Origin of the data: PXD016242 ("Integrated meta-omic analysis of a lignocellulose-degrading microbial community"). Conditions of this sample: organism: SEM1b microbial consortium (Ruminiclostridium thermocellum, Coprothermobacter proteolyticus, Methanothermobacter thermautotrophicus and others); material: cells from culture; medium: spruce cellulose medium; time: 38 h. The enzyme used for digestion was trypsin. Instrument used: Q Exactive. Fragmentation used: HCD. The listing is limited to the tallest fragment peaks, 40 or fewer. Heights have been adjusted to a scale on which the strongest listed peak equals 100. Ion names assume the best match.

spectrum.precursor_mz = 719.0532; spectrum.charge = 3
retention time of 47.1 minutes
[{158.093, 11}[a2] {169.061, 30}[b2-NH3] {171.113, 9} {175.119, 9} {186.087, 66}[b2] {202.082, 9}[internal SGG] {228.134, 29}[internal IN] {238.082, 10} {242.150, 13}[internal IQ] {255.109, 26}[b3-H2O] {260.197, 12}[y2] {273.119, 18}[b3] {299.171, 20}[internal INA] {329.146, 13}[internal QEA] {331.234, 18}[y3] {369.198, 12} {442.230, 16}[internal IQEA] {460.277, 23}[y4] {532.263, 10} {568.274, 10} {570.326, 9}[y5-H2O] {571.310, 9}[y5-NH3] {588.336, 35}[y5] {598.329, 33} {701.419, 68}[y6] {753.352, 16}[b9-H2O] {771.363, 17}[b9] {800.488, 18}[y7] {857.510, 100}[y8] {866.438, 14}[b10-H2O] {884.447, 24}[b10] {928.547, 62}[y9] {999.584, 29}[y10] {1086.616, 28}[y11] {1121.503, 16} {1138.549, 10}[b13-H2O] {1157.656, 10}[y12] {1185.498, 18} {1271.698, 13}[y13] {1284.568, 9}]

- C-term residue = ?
  It is lysine (K).

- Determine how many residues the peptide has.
  Number of residues: 23.

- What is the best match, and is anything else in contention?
  GQSGGPTSVINASAAGVIQEALK [0.99]

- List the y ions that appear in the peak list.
  y2, y3, y4, y5, y6, y7, y8, y9, y10, y11, y12 and y13.

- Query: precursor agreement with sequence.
  Calc. m/z 719.0500, error +4.5 ppm.

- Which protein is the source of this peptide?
  Pyrophosphate--fructose 6-phosphate 1-phosphotransferase (pfp, A3DCA6, Acetivibrio thermocellus), residues 11 to 33.